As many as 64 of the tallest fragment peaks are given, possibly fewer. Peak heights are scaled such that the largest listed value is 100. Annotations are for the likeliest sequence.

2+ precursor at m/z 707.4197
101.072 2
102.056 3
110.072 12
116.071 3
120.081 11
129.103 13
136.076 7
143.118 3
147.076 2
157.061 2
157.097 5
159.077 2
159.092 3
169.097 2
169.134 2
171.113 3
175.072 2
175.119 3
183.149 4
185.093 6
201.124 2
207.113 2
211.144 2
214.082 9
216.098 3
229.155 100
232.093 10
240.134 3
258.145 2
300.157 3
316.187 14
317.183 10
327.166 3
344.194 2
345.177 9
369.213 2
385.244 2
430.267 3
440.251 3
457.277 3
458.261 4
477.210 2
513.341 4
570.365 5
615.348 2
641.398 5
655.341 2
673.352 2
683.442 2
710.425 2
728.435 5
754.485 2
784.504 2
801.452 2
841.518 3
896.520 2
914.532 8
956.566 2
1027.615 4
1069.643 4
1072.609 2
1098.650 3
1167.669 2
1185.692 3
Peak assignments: 229.155 [y2]; 316.187 [y3]; 175.072 [b2]; 232.093 [b3]; 345.177 [b4]; 458.261 [b5]; 673.352 [b7]; 801.452 [b8]; 914.532 [b9]; 1027.615 [b10]; 1098.650 [b11]; 1185.692 [b12]; 211.144 [y2-H2O]; 369.213 [y4-H2O]; 157.061 [b2-H2O]; 214.082 [b3-H2O]; 327.166 [b4-H2O]; 440.251 [b5-H2O]; 655.341 [b7-H2O]; 896.520 [b9-H2O]; 1167.669 [b12-H2O]; 147.076 [a2]; 317.183 [a4]; 430.267 [a5]; 143.118 [GL-CO internal]; 157.097 [SP-CO internal]; 159.077 [AS internal]; 171.113 [GL internal]; 185.093 [SP internal]; 201.124 [LS internal]; 216.098 [SQ internal]; 240.134 [SGL-H2O internal]; 258.145 [SGL internal]; 344.194 [SQK internal]; 385.244 [LIAS internal]; 457.277 [LSQK internal]; 101.072 [immonium Q]
Assignment: SSGLLSQKLIASPL
Posterior probability: 50%
Other candidates: SSGLISQKLIASPL - 50%
Precursor neutral mass: 1412.825 Da

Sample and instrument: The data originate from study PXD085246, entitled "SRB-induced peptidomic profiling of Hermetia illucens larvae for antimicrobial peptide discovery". Source organism: Hermetia illucens. Sample conditions: material: whole larvae; time: fifth-instar larvae, 24 h after challenge; treatment: untreated control; extract: 8 M urea lysate, ultrafiltration filtrate (peptides). The peptides were measured without protease digestion. Spectra from Q Exactive HF-X, fragmentation method HCD.